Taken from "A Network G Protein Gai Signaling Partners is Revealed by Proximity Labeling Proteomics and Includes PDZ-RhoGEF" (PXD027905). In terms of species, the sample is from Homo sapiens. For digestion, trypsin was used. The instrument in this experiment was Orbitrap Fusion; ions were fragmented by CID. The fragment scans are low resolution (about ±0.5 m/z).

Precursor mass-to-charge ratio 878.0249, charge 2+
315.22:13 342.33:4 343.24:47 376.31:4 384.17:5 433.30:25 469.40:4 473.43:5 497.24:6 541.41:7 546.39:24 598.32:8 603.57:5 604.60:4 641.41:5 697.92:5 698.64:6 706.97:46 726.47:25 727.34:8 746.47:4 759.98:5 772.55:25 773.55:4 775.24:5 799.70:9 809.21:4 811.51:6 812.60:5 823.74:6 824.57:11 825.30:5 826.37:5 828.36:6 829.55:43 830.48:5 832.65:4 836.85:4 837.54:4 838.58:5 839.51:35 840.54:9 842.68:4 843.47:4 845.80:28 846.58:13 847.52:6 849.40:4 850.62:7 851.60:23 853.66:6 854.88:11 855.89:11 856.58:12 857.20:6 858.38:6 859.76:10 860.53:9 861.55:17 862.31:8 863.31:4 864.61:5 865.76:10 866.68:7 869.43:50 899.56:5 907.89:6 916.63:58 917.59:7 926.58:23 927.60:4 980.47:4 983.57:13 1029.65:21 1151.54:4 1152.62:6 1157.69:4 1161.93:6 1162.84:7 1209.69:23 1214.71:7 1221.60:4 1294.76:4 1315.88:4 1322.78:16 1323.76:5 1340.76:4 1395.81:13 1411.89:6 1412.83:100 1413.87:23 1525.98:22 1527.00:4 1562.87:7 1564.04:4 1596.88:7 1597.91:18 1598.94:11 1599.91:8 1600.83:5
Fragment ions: no ion series assigned
Best hit: not identified
Precursor neutral mass: 1754.035 Da